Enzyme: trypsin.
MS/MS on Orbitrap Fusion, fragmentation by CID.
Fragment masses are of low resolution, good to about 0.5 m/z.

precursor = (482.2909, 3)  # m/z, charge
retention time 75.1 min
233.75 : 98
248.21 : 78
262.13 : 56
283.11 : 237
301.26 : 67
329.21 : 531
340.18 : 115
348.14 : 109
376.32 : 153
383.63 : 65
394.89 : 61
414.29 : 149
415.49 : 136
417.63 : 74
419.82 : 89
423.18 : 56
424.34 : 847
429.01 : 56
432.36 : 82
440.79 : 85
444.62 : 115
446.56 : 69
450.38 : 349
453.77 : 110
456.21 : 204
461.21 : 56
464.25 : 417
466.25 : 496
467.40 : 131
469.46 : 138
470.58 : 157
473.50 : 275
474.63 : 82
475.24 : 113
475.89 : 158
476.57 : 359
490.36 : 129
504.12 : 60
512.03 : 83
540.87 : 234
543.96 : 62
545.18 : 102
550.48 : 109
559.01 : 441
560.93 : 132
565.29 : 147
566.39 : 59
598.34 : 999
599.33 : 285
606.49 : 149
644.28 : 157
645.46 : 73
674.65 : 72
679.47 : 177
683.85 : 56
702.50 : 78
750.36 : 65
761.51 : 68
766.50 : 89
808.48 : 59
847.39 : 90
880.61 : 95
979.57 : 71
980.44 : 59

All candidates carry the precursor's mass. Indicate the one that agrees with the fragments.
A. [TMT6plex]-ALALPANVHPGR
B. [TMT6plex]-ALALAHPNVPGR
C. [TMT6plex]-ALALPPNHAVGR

Candidate A. Totals of matched b and y ions: 17 for A, 7 for B and 6 for C.

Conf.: 99%
Matched peaks: {"233.75": "y(4)++", "283.11": "y(5)++ or y(8)+++", "301.26": "b(1)+", "329.21": "y(3)+", "340.18": "y(6)++", "414.29": "b(2)+", "424.34": "y(8)++", "440.79": "b(7)++", "466.25": "y(4)+", "467.40": "y(4)+ iso1", "476.57": "precursor-H2O+++", "490.36": "b(8)++", "559.01": "b(9)++", "565.29": "y(5)+", "566.39": "y(5)+ iso1", "598.34": "b(4)+", "599.33": "b(4)+ iso1", "679.47": "y(6)+", "750.36": "y(7)+", "766.50": "b(6)+", "847.39": "y(8)+", "880.61": "b(7)+", "979.57": "b(8)+"}